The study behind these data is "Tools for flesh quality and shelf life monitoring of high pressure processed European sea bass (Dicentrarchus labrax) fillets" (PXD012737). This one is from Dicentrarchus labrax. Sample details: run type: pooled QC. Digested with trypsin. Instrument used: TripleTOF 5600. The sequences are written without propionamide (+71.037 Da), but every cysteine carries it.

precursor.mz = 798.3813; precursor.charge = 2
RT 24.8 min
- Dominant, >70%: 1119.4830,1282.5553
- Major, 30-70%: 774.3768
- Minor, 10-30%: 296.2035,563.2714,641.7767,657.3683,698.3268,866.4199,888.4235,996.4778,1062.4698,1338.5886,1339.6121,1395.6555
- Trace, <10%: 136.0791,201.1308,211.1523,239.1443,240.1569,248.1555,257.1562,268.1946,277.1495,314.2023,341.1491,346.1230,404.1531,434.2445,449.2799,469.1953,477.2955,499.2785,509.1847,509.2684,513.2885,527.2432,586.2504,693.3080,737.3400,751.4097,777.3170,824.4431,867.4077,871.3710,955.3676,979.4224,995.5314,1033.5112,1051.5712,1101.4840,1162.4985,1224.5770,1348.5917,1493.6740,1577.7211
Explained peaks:
m/z 434.2445: y3
m/z 563.2714: y4
m/z 774.3768: y6
m/z 888.4235: y7
m/z 1062.4698: y8
m/z 1119.4830: y9
m/z 1282.5553: y10
m/z 641.7767: y10^2
m/z 1395.6555: y11
m/z 698.3268: y11^2
m/z 314.2023: b3
m/z 1162.4985: b10
m/z 1348.5917: b11
m/z 1101.4840: y9-H2O
ID: LSIYGCNPNEWTK
Certainty: 99%
PTMs: only the fixed ones
Mass error: +1.9 ppm
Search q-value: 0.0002
Protein's organism: Dicentrarchus labrax
Stretches of unproven order: L1-S2, P8-N9, T12-K13